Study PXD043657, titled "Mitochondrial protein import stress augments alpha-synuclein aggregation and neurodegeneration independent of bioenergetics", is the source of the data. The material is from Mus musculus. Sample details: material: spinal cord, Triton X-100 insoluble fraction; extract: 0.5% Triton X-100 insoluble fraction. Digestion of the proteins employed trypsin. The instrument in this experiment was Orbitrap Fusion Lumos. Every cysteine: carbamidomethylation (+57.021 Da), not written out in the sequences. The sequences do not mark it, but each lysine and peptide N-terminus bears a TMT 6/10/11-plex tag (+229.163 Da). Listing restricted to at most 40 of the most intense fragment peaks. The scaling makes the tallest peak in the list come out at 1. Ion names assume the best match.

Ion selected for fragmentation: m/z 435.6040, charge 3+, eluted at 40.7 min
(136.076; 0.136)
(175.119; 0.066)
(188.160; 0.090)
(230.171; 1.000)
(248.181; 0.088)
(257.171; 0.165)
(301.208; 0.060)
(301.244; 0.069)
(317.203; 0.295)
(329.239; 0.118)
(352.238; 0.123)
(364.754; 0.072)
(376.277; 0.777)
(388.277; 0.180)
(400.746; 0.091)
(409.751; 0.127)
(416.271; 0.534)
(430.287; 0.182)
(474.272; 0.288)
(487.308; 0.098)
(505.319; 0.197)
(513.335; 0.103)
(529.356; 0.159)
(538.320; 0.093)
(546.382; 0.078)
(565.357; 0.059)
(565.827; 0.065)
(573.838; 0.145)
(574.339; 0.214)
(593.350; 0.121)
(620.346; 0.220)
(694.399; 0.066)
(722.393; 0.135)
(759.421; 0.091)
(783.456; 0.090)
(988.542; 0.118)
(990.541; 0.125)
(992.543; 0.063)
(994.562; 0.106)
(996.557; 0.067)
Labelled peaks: 376.277 y1 +K | 505.319 y2 +E | 620.346 y3 +D | 317.203 b1 +S | 416.271 b2 +V | 529.356 b3 +L | 400.746 b5 2+ +RD | 487.308 y2-H2O | 759.421 y4-NH3 | 783.456 b5-NH3 | 388.277 a2 | 230.171 cleaved tag
Sequence: SVLRDEK - 99%
Modifications: only the fixed ones
Elemental formula: C51[13C]8H103N13[15N]2O17
Precursor mass error: +2.8 ppm
Share of listed intensity explained: 54%
Stretches of unproven order: none